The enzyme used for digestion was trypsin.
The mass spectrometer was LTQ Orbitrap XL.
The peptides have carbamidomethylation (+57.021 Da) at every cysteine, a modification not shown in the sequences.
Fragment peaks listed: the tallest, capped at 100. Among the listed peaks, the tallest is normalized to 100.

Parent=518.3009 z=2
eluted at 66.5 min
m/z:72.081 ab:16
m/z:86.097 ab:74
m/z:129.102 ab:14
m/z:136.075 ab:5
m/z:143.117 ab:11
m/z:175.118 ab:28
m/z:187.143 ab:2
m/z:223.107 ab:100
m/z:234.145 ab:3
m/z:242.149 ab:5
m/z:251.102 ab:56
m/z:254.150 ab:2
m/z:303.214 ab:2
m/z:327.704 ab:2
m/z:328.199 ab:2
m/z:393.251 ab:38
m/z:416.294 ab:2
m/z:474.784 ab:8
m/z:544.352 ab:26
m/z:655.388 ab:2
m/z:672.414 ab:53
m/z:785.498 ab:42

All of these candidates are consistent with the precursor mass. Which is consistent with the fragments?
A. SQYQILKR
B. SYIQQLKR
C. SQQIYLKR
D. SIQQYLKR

B, namely SYIQQLKR.

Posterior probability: 0.99
Identified fragments:
175.118: y1 +R
303.214: y2 +K
416.294: y3 +L
544.352: y4 +Q
672.414: y5 +Q
785.498: y6 +I
393.251: y6²⁺
474.784: y7²⁺ +Y
251.102: b2 +SY
655.388: y5-NH3
328.199: y5-NH3²⁺
223.107: a2
242.149: int. IQ
86.097: imm(L/I)
136.075: imm(Y)